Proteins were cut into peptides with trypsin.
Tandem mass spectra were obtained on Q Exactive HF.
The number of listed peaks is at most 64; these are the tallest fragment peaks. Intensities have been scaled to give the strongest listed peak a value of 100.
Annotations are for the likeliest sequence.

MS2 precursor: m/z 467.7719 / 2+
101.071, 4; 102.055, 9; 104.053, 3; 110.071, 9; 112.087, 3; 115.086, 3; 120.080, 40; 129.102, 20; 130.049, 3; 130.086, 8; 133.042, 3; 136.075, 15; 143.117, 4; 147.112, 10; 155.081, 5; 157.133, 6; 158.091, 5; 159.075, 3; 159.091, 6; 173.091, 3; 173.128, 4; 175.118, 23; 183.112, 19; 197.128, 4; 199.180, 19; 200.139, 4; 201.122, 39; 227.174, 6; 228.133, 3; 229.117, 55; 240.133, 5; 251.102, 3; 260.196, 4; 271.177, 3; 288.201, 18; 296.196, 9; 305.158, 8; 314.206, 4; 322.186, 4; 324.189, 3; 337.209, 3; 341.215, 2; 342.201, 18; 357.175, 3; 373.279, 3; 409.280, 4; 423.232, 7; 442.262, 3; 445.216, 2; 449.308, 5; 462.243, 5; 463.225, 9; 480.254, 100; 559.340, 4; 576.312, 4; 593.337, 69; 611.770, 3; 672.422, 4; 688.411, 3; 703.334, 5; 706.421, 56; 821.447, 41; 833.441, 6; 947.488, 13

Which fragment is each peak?
immonium R-NH3 (112.087) | immonium F (120.080) | y1-NH3 (158.091) | internal GT (159.075) | y1 (175.118) | internal LL-CO (199.180) | a2 (201.122) | internal LL (227.174) | b2 (229.117) | y2-NH3 (305.158) | a3 (314.206) | y2 (322.186) | b3-H2O (324.189) | b3 (342.201) | y3 (423.232) | y4-H2O (462.243) | y4-NH3 (463.225) | y4 (480.254) | y5-NH3 (576.312) | y5 (593.337) | y6-H2O (688.411) | y6 (706.421) | y7 (821.447)

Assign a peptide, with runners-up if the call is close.
LDLLGTFR - 0.99

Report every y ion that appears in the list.
y1, y2, y3, y4, y5, y6 and y7.

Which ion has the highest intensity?
Identity of m/z 480.254: y4 - the last 4 residues (GTFR), charge 1+.